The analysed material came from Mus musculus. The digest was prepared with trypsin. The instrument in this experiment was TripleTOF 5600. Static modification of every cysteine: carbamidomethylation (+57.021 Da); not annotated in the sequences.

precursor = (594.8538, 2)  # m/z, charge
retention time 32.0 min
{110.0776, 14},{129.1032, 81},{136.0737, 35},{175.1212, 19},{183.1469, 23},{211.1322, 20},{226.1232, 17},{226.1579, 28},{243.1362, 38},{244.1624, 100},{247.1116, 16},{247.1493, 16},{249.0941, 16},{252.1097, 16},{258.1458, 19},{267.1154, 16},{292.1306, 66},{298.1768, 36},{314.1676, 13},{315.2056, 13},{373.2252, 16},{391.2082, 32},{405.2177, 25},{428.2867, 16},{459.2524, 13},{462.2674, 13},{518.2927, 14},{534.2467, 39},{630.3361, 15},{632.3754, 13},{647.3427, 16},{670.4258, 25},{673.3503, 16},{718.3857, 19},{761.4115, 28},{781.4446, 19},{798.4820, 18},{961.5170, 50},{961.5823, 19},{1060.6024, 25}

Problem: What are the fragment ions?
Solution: y1-H2O at 129.1032; Imm-Y at 136.0737; y2 at 244.1624; y3-NH3 at 298.1768; y3 at 315.2056; b3-H2O at 373.2252; y4 at 428.2867; b5 at 632.3754; y6 at 670.4258; b6 at 761.4115; y7-NH3 at 781.4446; y7 at 798.4820; y8 at 961.5170; y9 at 1060.6024

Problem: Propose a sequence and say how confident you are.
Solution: KVYQIELAPK
Est. probability: 99%